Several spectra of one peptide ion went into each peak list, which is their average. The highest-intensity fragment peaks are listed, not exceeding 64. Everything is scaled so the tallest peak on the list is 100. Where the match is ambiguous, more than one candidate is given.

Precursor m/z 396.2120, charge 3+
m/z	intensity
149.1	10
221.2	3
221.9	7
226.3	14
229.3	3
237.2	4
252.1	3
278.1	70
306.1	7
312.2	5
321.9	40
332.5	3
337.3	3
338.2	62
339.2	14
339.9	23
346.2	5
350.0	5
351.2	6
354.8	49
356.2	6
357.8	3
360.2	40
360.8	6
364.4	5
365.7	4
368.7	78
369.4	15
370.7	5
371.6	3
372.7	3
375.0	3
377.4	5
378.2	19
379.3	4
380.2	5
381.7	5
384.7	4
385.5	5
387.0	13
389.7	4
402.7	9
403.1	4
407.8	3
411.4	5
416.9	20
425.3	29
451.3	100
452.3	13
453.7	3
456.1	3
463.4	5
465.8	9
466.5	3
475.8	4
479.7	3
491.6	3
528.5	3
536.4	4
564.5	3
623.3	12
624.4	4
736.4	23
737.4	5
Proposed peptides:
  LHEENIIYR [95%]
Modifications: none | Monoisotopic mass: 1185.6142 Da | Explained intensity: 44% | Protein: Valine--tRNA ligase (vas2, O75005) | Protein positions: 257-265 | Stretches of unproven order: L1-E3, Y8-R9
Annotated peaks: 226.3: y3²⁺; 338.2: y2; 339.9: y5²⁺; 368.7: b6²⁺; 380.2: b3; 425.3: b7²⁺; 451.3: y3; 452.3: y3+i; 564.5: y4; 623.3: b5; 624.4: b5+i; 736.4: b6; 737.4: b6+i

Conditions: The specimen is from Schizosaccharomyces pombe. Ion dissociation was performed by CID. Fragment masses are of low resolution, good to about 0.5 m/z.